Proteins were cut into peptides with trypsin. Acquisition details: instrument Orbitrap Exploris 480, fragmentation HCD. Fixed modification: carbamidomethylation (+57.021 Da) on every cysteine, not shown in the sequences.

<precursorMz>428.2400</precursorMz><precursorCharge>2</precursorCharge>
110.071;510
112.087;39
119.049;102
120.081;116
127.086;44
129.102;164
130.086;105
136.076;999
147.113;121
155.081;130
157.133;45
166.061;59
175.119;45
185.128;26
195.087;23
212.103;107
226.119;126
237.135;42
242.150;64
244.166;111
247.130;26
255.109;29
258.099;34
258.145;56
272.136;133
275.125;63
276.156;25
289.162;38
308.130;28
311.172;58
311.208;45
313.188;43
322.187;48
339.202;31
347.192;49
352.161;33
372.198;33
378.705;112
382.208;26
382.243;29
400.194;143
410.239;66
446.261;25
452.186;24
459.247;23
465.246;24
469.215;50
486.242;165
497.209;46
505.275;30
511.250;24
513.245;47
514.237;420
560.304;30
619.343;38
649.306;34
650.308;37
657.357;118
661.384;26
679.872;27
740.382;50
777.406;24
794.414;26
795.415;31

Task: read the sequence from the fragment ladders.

Precursor m/z 428.2400, charge 2+, neutral mass 854.465 Da.

y series, C-terminal end first, starting from the mass of water plus a proton (19.018):
y1 147.113: +128.095 = K
y2 244.166: +97.053 = P
y(n) 619.343: +375.177 = a gap that this step does not resolve
Remainder from the last y ion to MH+: 236.13 = a mass that would fit H + V

Start at 1.007 (a proton) and follow the b series from the N-terminus:
b2 237.135: +236.128 = a mass that would fit H + V
b3 352.161: +115.026 = D
b4 465.246: +113.085 = L/I
Last b ion to MH+ minus water: 372.22 = a gap that this step does not resolve

The complement of y 244.166 lies 147.07 from b 465.246: F

These steps get as far as {236.128}DLFPK, leaving the gaps open. Each L may be isoleucine.

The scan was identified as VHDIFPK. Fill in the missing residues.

The gap of 236.128 is VH, calculated 236.127.
Whole peptide: calculated 854.465 Da, measured 854.465.

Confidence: 0.95
Peak identities: 147.113 -> y1; 244.166 -> y2; 619.343 -> y5; 378.705 -> y6++; 237.135 -> b2; 352.161 -> b3; 465.246 -> b4; 129.102 -> y1-H2O; 130.086 -> y1-NH3; 513.245 -> int HDIF; 110.071 -> imm. H; 120.081 -> imm. F
Likely co-fragmented peptide: RDQNYPGAIAIHHPNVAEK [z=5] - 272.136 -> b2; 276.156 -> y2; 347.192 -> y3; 400.194 -> b3; 446.261 -> y4; 514.237 -> b4; 560.304 -> y5; 657.357 -> y6; 794.414 -> y7